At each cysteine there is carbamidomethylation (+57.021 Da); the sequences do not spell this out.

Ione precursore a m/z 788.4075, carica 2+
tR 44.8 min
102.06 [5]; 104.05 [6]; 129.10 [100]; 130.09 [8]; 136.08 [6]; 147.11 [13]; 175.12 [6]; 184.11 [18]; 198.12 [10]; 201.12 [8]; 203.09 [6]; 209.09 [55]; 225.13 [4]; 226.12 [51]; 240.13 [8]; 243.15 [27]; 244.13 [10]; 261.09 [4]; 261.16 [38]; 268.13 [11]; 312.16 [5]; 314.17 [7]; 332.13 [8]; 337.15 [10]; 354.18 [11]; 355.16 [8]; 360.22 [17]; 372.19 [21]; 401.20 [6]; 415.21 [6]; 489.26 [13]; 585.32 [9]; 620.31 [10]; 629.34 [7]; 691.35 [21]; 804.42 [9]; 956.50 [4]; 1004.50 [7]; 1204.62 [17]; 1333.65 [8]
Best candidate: KNEKEYPDTNPLK
Certainty: very likely
Monoisotopic mass: 1574.7940 Da; Precursor error: +4.1 ppm; Share of listed intensity explained: 48%; Bonds covered: 4 of 12; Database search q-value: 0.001; From protein: AAA+-type ATPase, SpoVK/Ycf46/Vps4 family (SAMN04487775_107108, A0A1I3LNV4); Observed mass: 1574.800 Da
Identified fragments:
* 102.06 = E immonium
* 129.10 = y1-H2O
* 130.09 = y1-NH3
* 136.08 = Y immonium
* 147.11 = y1
* 225.13 = b2-H2O
* 226.12 = b2-NH3
* 243.15 = b2
* 354.18 = b3-H2O
* 355.16 = b3-NH3
* 372.19 = b3
* 629.34 = b5
* 1204.62 = y10
* 1333.65 = y11

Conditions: Experimental condition: material: cell pellet. Protein cleavage by trypsin. Instrument: Q Exactive.